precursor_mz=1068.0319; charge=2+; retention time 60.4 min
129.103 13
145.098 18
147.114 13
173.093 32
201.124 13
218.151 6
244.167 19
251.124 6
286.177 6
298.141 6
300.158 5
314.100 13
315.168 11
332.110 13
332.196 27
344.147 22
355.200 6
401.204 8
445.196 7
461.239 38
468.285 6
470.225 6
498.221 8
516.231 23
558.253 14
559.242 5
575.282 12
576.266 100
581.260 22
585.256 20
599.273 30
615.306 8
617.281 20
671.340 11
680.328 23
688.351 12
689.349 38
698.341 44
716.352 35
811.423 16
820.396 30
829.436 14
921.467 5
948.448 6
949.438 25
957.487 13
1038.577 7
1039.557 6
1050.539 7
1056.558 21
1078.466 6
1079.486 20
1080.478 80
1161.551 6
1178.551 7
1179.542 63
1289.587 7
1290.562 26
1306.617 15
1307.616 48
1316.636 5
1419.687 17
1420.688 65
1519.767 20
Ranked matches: {"TALDDTVLQVMEMINENAK": 0.99}
Elemental formula: C89H151N23O33S2
Calculated monoisotopic mass: 2134.0286 Da
Source protein: Chondroitin sulfate synthase 3 (CHSY3, Q70JA7)
Position in protein: 493-511
Observed mass: 2134.049 Da
Residues the ladder does not order: T1-A2
Fragment matches:
- 129.103: y_1-H2O
- 145.098: a_2
- 147.114: y_1
- 173.093: b_2
- 201.124: y_2-NH3
- 218.151: y_2
- 286.177: b_3
- 300.158: internal-ALD
- 314.100: internal-DDT-H2O
- 315.168: y_3-NH3
- 332.110: internal-DDT
- 332.196: y_3
- 344.147: internal-LDD
- 401.204: b_4
- 445.196: internal-LDDT
- 461.239: y_4
- 498.221: b_5-H2O
- 516.231: b_5
- 558.253: y_5-NH3
- 575.282: y_5
- 581.260: y_10-NH3 2+
- 599.273: b_6-H2O
- 617.281: b_6
- 671.340: y_6-NH3
- 688.351: y_6
- 698.341: b_7-H2O
- 716.352: b_7
- 811.423: b_8-H2O
- 829.436: b_8
- 948.448: y_8
- 957.487: b_9
- 1056.558: b_10
- 1079.486: y_9
- 1178.551: y_10
- 1289.587: y_11-NH3
- 1306.617: y_11
- 1316.636: b_12
- 1419.687: y_12

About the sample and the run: Derived from Homo sapiens. The protease here was trypsin. Precursor fragmentation: HCD.